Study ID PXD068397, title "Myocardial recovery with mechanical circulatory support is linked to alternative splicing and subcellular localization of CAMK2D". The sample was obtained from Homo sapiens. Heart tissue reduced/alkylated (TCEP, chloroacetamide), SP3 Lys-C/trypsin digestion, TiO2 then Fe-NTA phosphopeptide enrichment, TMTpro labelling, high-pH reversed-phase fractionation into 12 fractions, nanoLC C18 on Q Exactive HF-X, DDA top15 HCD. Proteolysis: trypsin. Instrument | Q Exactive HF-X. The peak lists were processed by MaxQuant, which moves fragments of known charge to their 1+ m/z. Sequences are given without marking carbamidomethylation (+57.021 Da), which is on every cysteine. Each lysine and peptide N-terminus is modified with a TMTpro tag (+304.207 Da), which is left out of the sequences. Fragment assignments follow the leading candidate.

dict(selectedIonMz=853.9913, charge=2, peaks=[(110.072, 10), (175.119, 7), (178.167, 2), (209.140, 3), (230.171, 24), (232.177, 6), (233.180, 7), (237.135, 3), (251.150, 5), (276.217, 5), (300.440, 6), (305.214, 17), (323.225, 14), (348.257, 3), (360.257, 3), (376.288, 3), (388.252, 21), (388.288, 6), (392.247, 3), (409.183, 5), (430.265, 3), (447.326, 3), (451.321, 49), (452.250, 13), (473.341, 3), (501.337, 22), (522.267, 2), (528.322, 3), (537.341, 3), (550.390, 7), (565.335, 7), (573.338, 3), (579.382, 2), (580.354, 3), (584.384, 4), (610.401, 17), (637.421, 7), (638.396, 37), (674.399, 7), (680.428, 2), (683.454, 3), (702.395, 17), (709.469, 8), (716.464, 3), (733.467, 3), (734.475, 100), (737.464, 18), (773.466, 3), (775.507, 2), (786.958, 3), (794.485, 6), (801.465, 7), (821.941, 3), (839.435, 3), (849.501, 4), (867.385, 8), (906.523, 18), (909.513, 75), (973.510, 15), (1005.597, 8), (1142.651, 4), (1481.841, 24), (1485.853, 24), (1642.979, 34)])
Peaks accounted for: imm. H 110.072, cleaved tag 305.214, HVGD internal 409.183, y1+ 451.321, b1+ 452.250, b2-CH4SO+ 501.337, a2+ 537.341, y2+ 550.390, b2+ 565.335, y3+ 637.421, b3-CH4SO+ 638.396, a3+ 674.399, b3+ 702.395, y4-H2O+ 716.464, y4+ 734.475, b4-CH4SO+ 737.464, a4+ 773.466, b5-CH4SO+ 794.485, b4+ 801.465, y5+ 849.501, y6+ 906.523, b6-CH4SO+ 909.513, b6+ 973.510, y7+ 1005.597, y8+ 1142.651
Best candidate: M(ox)LHVGDPSVK
Probability: 0.99
Modifications: oxidation on M1
Elemental formula: C63[13C]14H129N15[15N]4O21S
Precursor mass error: -0.1 ppm
Matched intensity: 62%
Cleavages seen: 9 of 9
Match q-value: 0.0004
Protein: Plakophilin-2 (PKP2, Q99959)
Position in protein: 737-746
Protein's organism: Homo sapiens
Neutral mass: 1705.968 Da